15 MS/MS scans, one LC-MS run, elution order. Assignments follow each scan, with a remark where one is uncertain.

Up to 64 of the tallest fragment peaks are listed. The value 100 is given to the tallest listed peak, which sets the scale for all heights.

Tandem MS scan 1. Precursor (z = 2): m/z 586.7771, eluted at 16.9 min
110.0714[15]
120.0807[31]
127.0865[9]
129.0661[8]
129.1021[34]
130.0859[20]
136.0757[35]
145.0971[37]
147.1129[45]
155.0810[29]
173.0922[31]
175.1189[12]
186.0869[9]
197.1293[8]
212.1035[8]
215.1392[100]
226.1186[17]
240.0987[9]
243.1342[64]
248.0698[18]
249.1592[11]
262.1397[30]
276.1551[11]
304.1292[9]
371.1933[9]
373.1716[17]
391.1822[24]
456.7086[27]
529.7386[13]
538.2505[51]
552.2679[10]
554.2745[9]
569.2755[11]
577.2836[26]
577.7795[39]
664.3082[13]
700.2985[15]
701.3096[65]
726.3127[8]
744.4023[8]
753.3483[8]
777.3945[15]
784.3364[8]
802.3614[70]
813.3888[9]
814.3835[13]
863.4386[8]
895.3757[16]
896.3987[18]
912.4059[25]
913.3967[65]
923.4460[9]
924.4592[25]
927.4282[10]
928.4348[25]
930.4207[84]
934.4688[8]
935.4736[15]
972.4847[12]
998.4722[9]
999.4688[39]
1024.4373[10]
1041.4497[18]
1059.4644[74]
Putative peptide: IEQTYFEDK, very high, 99%
Mods: none | Calculated mass: 1171.5397 Da | Precursor mass error: -0.1 ppm | Intensity explained: 58% | Cleavages seen: 8 of 8 | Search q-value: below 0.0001
Ion assignments: y1 (147.1129), y2 (262.1397), y3 (391.1822), y4 (538.2505), y5 (701.3096), y6 (802.3614), y7 (930.4207), y8 (1059.4644), b2 (243.1342), b3 (371.1933), y1-H2O (129.1021), y1-NH3 (130.0859), y3-H2O (373.1716), y7-H2O (912.4059), y7-NH3 (913.3967), y7-H2O²⁺ (456.7086), y8-H2O (1041.4497), a2 (215.1392), imm F (120.0807), imm Y (136.0757)

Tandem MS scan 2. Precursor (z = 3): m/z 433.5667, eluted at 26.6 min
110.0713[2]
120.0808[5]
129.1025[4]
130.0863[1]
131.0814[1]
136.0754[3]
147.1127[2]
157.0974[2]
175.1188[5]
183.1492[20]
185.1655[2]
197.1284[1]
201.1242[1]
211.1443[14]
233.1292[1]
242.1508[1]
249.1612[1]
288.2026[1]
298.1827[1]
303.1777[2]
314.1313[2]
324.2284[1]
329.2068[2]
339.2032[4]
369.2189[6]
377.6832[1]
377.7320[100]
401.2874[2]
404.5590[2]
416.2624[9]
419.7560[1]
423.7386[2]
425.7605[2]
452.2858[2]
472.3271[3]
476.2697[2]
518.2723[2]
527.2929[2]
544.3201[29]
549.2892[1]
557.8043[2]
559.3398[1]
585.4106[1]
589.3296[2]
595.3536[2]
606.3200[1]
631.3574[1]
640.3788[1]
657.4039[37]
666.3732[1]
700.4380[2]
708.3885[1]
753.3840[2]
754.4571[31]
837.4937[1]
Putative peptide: SPYNHDIALLR, high, 90%
Mods: none | Calculated mass: 1297.6779 Da | Precursor mass error: +0.3 ppm | Intensity explained: 9% | Cleavages seen: 10 of 10 | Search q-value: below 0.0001
Ion assignments: y1 (175.1188), y2 (288.2026), y3 (401.2874), y4 (472.3271), y5 (585.4106), y6 (700.4380), y7 (837.4937), y8²⁺ (476.2697), y9²⁺ (557.8043), y10²⁺ (606.3200), y10³⁺ (404.5590), y9-NH3²⁺ (549.2892), a2 (157.0974), imm H (110.0713), imm Y (136.0754)

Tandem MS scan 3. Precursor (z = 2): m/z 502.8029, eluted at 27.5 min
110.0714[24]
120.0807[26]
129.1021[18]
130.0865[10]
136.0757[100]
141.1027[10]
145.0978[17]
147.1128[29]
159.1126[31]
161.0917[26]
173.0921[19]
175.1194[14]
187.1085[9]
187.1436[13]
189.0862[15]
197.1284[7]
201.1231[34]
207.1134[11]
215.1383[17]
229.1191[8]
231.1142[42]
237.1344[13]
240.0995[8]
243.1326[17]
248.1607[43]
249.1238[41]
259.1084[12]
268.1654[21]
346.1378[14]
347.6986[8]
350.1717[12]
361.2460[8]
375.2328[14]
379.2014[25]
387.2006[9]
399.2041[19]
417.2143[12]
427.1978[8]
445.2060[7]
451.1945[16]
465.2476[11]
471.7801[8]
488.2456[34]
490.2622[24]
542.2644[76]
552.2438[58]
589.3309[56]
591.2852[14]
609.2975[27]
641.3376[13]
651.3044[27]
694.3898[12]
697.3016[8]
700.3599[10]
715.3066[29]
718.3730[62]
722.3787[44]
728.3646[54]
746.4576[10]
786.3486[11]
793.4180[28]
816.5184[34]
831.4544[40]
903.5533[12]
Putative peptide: TSGSVVITLK, high, 90%
Mods: none | Calculated mass: 1003.5914 Da | Precursor mass error: -0.1 ppm | Intensity explained: 10% | Cleavages seen: 4 of 9 | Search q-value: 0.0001
Ion assignments: y1 (147.1128), y3 (361.2460), y8 (816.5184), y9 (903.5533), b2 (189.0862), y1-H2O (129.1021), y1-NH3 (130.0865), a2 (161.0917)
Likely also present: DIVHSGLAYTM[+15.9949]ER/3 at m/z 503.24, with y1 (175.1194), b2 (229.1191), y3 (451.1945), b4 (465.2476), y4 (552.2438), b6 (609.2975), y5 (715.3066), b7 (722.3787), y6 (786.3486), b8 (793.4180)

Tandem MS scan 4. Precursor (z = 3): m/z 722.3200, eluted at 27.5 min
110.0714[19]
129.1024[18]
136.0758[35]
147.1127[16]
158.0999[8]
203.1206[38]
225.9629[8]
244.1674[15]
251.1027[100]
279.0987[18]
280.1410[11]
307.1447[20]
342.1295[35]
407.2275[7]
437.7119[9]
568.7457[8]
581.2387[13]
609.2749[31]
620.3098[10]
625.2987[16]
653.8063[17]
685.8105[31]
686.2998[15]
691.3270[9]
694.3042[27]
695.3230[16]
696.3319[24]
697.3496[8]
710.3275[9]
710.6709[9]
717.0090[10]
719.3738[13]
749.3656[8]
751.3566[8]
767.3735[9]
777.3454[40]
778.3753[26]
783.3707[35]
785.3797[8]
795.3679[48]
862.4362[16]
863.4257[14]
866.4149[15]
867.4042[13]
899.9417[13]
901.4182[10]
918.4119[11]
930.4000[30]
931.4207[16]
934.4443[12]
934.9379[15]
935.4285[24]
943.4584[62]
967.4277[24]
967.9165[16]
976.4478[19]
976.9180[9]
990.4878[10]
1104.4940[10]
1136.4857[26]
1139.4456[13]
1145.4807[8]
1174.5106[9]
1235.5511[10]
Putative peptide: AAHGDEITPEDVM[+15.9949]SAAM[+15.9949]YPK, very high, 99%
Mods: oxidation on M13 and oxidation on M17 | Calculated mass: 2163.9453 Da | Precursor mass error: -3.3 ppm | Intensity explained: 44% | Cleavages seen: 12 of 19 | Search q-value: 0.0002
Ion assignments: y1 (147.1127), y2 (244.1674), y3 (407.2275), y5 (625.2987), y6 (696.3319), y7 (783.3707), y8 (930.4000), y12²⁺ (685.8105), b3 (280.1410), b6 (581.2387), b7 (694.3042), b8 (795.3679), b11 (1136.4857), b11²⁺ (568.7457), b12 (1235.5511), y1-H2O (129.1024), y7-CH4SO (719.3738), y12-CH4SO²⁺ (653.8063), b8-H2O (777.3454), b9-H2O²⁺ (437.7119), b12-H2O²⁺ (609.2749), internal PED (342.1295), imm H (110.0714), imm Y (136.0758)
Likely also present: DYSSRPPNQEQLEDVVC[+57.0215]K/3 at m/z 722.01, with b2 (279.0987), y2 (307.1447), y5 (620.3098), y7 (862.4362), y8 (990.4878), b10 (1174.5106)

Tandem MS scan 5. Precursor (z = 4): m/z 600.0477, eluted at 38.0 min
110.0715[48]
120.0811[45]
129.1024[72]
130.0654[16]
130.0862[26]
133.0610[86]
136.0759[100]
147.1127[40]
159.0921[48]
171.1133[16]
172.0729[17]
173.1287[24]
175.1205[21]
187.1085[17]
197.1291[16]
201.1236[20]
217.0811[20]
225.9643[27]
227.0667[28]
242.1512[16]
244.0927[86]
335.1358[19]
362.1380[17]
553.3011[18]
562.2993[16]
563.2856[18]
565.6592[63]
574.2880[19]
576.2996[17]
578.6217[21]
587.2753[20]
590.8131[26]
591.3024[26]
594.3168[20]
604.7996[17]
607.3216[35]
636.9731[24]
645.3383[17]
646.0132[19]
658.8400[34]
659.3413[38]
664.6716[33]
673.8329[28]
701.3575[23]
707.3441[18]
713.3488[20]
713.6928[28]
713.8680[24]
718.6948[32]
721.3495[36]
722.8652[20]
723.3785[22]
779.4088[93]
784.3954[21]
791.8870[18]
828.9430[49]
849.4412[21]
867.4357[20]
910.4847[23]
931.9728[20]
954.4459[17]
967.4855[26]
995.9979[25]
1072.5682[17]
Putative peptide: DQYGNYVIQHVLEHGRPEDK, very high, 99%
Mods: none | Calculated mass: 2396.1509 Da | Precursor mass error: +4.5 ppm | Intensity explained: 46% | Cleavages seen: 10 of 19 | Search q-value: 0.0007
Ion assignments: y1 (147.1127), y6 (701.3575), y11²⁺ (658.8400), y12²⁺ (722.8652), y13²⁺ (779.4088), y14²⁺ (828.9430), y15²⁺ (910.4847), y15³⁺ (607.3216), y16²⁺ (967.4855), y16³⁺ (645.3383), y17²⁺ (995.9979), y18³⁺ (718.6948), b2 (244.0927), y1-H2O (129.1024), y1-NH3 (130.0862), y12-H2O²⁺ (713.8680), b2-NH3 (227.0667), b12-NH3²⁺ (707.3441), internal YGN (335.1358), imm H (110.0715), imm Y (136.0759), y11²⁺+i (659.3413)

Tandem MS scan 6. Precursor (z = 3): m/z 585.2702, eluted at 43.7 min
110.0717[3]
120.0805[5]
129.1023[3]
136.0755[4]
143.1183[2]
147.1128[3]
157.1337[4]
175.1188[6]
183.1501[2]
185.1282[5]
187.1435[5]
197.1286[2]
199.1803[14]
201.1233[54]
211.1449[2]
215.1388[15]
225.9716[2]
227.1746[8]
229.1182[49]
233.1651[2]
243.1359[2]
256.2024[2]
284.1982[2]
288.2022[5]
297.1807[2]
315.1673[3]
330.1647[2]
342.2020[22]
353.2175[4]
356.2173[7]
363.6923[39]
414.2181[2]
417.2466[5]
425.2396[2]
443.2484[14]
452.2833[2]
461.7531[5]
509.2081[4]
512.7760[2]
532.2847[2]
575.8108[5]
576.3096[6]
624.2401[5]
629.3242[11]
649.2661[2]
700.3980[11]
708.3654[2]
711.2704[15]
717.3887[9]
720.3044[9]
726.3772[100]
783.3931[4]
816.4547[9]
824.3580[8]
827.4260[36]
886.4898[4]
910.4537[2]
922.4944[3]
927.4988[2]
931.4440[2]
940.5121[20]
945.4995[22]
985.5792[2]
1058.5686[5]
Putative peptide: LM[+15.9949]C[+57.0215]LDAPILSDSSC[+57.0215]R, high, 90%
Mods: oxidation on M2, carbamidomethylation on C3 and carbamidomethylation on C14 | Calculated mass: 1752.7845 Da | Precursor mass error: +2.4 ppm | Intensity explained: 8% | Cleavages seen: 7 of 14 | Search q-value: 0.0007
Ion assignments: y1 (175.1188), y4 (509.2081), y5 (624.2401), y6 (711.2704), y7 (824.3580), b5 (649.2661), b6 (720.3044), b2-CH4SO (197.1286)
Likely also present: DILTPPDLER/2 at m/z 584.81, with b2 (229.1182), b3 (342.2020), y3 (417.2466), b4 (443.2484), y5 (629.3242), y6 (726.3772), y7 (827.4260), y8 (940.5121)

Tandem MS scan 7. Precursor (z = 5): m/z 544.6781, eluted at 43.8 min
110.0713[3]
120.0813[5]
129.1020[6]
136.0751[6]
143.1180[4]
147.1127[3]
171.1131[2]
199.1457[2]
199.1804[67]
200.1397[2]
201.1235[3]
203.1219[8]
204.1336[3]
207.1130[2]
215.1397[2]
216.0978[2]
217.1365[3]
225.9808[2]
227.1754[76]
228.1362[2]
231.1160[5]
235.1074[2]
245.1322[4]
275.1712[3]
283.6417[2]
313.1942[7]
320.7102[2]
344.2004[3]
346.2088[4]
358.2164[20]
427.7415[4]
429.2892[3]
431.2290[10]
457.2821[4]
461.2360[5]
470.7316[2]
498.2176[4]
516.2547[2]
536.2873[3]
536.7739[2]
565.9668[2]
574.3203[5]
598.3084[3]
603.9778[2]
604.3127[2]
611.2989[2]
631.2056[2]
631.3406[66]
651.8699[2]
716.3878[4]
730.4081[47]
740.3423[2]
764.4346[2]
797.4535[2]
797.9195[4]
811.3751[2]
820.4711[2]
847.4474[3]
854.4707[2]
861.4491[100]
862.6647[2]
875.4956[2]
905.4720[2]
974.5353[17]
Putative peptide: HVM[+15.9949]NLEAVNTYEGTHDIHALILGR, high, 90%
Mods: oxidation on M3 | Calculated mass: 2718.3548 Da | Precursor mass error: -0.2 ppm | Intensity explained: 24% | Cleavages seen: 10 of 23 | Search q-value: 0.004
Ion assignments: y12²⁺ (651.8699), y13²⁺ (716.3878), y14²⁺ (797.9195), y15³⁺ (565.9668), y16²⁺ (905.4720), y16³⁺ (603.9778), y23³⁺ (861.4491), b4 (498.2176), b5 (611.2989), b6 (740.3423), b7 (811.3751), imm H (110.0713), imm Y (136.0751), y16³⁺+i (604.3127)

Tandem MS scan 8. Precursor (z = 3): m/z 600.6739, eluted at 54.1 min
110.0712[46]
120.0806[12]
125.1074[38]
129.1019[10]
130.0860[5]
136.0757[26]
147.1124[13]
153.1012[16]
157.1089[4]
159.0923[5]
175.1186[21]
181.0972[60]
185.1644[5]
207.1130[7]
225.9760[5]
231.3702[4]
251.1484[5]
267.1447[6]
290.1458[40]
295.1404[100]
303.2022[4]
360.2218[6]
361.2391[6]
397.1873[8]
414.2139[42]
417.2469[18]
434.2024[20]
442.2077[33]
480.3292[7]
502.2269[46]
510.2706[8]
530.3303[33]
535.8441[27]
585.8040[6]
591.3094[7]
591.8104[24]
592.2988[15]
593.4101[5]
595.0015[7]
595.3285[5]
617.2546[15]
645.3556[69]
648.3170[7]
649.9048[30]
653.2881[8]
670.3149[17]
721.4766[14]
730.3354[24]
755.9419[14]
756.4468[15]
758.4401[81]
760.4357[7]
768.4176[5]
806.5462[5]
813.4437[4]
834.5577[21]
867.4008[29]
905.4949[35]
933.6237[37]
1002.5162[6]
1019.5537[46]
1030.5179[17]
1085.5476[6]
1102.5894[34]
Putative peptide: RPLILQLVHIDPDDR, very high, 99%
Mods: none | Calculated mass: 1799.0054 Da | Precursor mass error: -3.0 ppm | Intensity explained: 33% | Cleavages seen: 10 of 14 | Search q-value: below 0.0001
Ion assignments: y1 (175.1186), y2 (290.1458), y4 (502.2269), y5 (617.2546), y6 (730.3354), y7 (867.4008), y7²⁺ (434.2024), b4 (480.3292), b5 (593.4101), b6 (721.4766), b6²⁺ (361.2391), b7 (834.5577), b8 (933.6237), b9²⁺ (535.8441), b11²⁺ (649.9048), b13²⁺ (755.9419), b14²⁺ (813.4437), y1-H2O (157.1089), p-NH3³⁺ (595.0015), imm H (110.0712), b13²⁺+i (756.4468)

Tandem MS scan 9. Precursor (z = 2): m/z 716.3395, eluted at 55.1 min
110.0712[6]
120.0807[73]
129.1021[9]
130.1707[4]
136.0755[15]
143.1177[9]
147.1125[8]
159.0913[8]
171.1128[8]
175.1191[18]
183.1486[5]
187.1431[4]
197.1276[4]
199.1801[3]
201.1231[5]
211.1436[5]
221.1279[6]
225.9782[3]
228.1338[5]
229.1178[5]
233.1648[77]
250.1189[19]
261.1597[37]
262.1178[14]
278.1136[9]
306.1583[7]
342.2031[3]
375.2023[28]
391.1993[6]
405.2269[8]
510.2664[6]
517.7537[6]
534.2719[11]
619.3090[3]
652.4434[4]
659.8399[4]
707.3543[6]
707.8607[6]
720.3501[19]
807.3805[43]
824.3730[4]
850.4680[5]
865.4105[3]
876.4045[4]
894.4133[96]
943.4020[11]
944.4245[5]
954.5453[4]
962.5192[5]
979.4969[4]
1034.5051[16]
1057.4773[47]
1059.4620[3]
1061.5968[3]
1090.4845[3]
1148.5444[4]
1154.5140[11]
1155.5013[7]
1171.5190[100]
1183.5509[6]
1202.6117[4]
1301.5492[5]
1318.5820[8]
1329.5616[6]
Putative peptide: LFNYSSWEVMR, very high, 99%
Mods: none | Calculated mass: 1430.6653 Da | Precursor mass error: -0.6 ppm | Intensity explained: 74% | Cleavages seen: 10 of 10 | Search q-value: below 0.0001
Ion assignments: y1 (175.1191), y2 (306.1583), y3 (405.2269), y4 (534.2719), y5 (720.3501), y6 (807.3805), y7 (894.4133), y8 (1057.4773), y9 (1171.5190), y10 (1318.5820), b2 (261.1597), b3 (375.2023), y7-H2O (876.4045), y10-NH3 (1301.5492), a2 (233.1648), internal EV-CO (201.1231), internal EV (229.1178), internal NY-CO (250.1189), internal FN (262.1178), internal NY (278.1136), imm F (120.0807), imm Y (136.0755), imm W (159.0913)

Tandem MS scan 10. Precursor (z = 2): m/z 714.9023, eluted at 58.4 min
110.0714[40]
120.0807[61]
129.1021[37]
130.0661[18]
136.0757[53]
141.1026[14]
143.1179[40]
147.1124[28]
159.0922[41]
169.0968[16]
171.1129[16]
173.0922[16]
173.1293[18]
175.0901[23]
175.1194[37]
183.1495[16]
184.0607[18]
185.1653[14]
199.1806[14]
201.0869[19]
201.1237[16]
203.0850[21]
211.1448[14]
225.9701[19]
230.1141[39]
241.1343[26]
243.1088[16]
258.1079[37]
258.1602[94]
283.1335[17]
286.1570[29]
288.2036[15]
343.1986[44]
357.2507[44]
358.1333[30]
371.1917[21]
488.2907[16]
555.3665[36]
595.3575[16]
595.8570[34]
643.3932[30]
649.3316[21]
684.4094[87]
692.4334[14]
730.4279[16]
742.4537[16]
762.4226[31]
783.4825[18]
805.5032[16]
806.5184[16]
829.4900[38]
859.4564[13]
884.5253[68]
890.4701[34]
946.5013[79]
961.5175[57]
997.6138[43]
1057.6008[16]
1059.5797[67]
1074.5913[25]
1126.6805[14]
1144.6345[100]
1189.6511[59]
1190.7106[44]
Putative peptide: MATQLTVPVMPIK, very high, 99%
Mods: none | Calculated mass: 1427.7880 Da | Precursor mass error: +1.4 ppm | Intensity explained: 19% | Cleavages seen: 8 of 12 | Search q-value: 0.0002
Ion assignments: y1 (147.1124), y3 (357.2507), y4 (488.2907), y6 (684.4094), y7 (783.4825), y8 (884.5253), y9 (997.6138), b2 (203.0850), y1-H2O (129.1021), a2 (175.0901)

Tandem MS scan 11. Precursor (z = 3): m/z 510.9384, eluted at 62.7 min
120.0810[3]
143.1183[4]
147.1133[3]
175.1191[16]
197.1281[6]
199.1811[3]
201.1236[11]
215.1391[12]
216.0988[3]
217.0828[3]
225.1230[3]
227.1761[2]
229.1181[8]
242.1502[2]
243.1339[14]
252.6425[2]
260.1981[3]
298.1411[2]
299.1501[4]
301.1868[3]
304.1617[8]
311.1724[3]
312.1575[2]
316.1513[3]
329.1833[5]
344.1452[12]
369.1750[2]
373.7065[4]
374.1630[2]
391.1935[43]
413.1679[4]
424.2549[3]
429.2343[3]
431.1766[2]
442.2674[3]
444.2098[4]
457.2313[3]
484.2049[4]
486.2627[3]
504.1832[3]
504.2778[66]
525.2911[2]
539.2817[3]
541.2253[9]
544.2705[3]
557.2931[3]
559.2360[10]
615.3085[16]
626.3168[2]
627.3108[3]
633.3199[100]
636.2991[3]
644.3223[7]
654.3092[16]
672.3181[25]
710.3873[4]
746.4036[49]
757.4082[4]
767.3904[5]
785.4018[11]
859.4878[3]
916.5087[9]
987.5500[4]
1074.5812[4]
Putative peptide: IDDLSAGLLELSER, very high, 99%
Mods: none | Calculated mass: 1529.7937 Da | Precursor mass error: -0.2 ppm | Intensity explained: 80% | Cleavages seen: 12 of 13 | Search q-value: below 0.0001
Ion assignments: y1 (175.1191), y2 (304.1617), y3 (391.1935), y4 (504.2778), y4²⁺ (252.6425), y5 (633.3199), y6 (746.4036), y6²⁺ (373.7065), y7 (859.4878), y8 (916.5087), y9 (987.5500), y10 (1074.5812), b2 (229.1181), b3 (344.1452), b4 (457.2313), b7 (672.3181), b8 (785.4018), y3-NH3 (374.1630), y4-H2O (486.2627), b7-H2O (654.3092), b8-H2O (767.3904), a2 (201.1236), a3 (316.1513), a4 (429.2343), a7 (644.3223), a8 (757.4082), internal LL-CO (199.1811), internal LE-CO (215.1391), internal SAG (216.0988), internal SE (217.0828), internal LE-H2O (225.1230), internal LL (227.1761), internal AGL (242.1502), internal LE (243.1339), internal LSAG (329.1833), internal DDLS (431.1766)

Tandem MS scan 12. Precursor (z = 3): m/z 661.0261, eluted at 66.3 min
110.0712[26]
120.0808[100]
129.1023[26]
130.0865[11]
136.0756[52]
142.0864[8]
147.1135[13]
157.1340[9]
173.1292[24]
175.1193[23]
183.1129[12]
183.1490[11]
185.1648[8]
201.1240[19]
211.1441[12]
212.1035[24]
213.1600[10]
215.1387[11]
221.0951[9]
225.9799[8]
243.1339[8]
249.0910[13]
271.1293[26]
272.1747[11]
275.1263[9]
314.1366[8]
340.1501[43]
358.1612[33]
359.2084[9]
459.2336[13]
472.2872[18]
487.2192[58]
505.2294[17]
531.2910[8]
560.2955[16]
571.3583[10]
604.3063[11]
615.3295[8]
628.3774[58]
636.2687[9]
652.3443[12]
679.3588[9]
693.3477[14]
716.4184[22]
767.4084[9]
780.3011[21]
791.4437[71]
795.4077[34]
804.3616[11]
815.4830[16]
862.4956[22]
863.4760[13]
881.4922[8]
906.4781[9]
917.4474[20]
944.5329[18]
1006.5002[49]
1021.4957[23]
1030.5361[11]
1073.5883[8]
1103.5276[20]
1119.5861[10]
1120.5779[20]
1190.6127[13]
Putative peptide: KYDQLFPNLAYGVLSPR, very high, 99%
Mods: none | Calculated mass: 1980.0469 Da | Precursor mass error: +4.8 ppm | Intensity explained: 38% | Cleavages seen: 10 of 16 | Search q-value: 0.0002
Ion assignments: y1 (175.1193), y2 (272.1747), y3 (359.2084), y4 (472.2872), y5 (571.3583), y6 (628.3774), y7 (791.4437), b6 (795.4077), b8 (1006.5002), b9 (1119.5861), b9²⁺ (560.2955), b10 (1190.6127), a6 (767.4084), imm F (120.0808), imm Y (136.0756)

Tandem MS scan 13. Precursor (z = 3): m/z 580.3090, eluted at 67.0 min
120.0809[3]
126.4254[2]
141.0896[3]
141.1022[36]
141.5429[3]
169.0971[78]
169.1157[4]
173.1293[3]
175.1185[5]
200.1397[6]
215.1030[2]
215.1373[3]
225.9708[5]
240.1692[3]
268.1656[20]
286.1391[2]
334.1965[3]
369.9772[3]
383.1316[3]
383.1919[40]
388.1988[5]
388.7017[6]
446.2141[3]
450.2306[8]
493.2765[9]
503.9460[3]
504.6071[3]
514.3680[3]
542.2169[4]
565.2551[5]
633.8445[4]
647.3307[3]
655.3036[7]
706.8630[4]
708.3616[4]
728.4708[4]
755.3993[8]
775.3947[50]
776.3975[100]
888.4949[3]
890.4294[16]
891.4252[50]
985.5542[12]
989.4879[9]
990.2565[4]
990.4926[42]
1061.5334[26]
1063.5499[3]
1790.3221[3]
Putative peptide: SPQDNLVPC[+57.0215]DVLLLR, high, 90%
Mods: carbamidomethylation on C9 | Calculated mass: 1737.9084 Da | Precursor mass error: -1.8 ppm | Intensity explained: 8% | Cleavages seen: 7 of 14 | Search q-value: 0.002
Ion assignments: y1 (175.1185), y4 (514.3680), y6 (728.4708), y7 (888.4949), y8 (985.5542), y8²⁺ (493.2765), b5 (542.2169), b6 (655.3036)

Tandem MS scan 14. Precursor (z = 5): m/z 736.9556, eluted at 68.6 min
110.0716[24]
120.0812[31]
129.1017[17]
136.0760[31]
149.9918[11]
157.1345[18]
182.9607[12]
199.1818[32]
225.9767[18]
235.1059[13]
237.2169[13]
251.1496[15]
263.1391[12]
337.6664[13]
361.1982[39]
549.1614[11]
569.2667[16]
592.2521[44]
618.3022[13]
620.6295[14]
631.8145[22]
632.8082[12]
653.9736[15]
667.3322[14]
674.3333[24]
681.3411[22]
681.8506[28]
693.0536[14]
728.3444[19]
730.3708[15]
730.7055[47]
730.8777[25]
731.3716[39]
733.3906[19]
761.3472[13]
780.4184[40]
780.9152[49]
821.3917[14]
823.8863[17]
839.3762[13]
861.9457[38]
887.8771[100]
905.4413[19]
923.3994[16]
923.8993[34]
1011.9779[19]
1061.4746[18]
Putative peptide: LLSSPDHDLFHVVVYLAPGDYHC[+57.0215]FHSPTDWR, high, 90%
Mods: carbamidomethylation on C23 | Calculated mass: 3679.7307 Da | Precursor mass error: +3.0 ppm | Intensity explained: 57% | Cleavages seen: 10 of 30 | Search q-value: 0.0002
Ion assignments: y2 (361.1982), y5 (674.3333), y5²⁺ (337.6664), y6 (761.3472), y14²⁺ (887.8771), y14³⁺ (592.2521), y15²⁺ (923.3994), y17²⁺ (1061.4746), b11²⁺ (631.8145), b12²⁺ (681.3411), b13²⁺ (730.8777), b14²⁺ (780.4184), b15²⁺ (861.9457), a2 (199.1818), internal VY (263.1391), imm H (110.0716), imm F (120.0812), imm Y (136.0760), b14²⁺+i (780.9152), y15²⁺+i (923.8993)

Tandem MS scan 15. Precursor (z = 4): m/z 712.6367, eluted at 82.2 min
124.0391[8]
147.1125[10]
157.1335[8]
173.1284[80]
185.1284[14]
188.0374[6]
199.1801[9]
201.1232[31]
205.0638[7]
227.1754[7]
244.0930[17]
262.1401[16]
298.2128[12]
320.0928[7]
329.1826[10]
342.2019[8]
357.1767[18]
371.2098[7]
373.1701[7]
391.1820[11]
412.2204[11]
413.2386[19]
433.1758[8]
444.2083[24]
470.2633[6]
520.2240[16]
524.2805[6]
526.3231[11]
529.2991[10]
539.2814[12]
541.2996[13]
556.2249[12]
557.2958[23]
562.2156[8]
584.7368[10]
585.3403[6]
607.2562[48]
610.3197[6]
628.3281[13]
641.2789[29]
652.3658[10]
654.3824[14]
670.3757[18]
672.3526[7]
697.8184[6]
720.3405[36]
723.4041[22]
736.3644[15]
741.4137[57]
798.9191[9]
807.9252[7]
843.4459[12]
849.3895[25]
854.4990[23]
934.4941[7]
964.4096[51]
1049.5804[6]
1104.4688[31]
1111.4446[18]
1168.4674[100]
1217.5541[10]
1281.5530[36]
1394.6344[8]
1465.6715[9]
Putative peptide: VVHLLNDQHMGVVTAAISLITC[+57.0215]LSQK, low, 60%
Ion assignments: y1 (147.1125), y6 (736.3644), y9 (1049.5804), b12²⁺ (672.3526), b15²⁺ (807.9252), b16²⁺ (843.4459), b15-H2O²⁺ (798.9191), b18-H2O²⁺ (934.4941)
Likely also present: SLQDIIAILGM[+15.9949]DELSEEDK/3 at m/z 712.35, with b2 (201.1232), y2 (262.1401), b3 (329.1826), y3 (391.1820), b4 (444.2083), y4 (520.2240), b5 (557.2958), y5 (607.2562), b6 (670.3757), y6 (720.3405), b7 (741.4137), y7 (849.3895), b8 (854.4990), y8 (964.4096), y9 (1111.4446), y10 (1168.4674), y11 (1281.5530), y12 (1394.6344), y13 (1465.6715)

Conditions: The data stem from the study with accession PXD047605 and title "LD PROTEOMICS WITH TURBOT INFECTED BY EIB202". Taxon: Scophthalmus maximus. Conditions of this sample: material: liver lipid droplets; time: 48 hours post-injection; treatment: PBS injection (control). Proteolytic enzyme: trypsin. These are HCD spectra acquired on Q Exactive HF.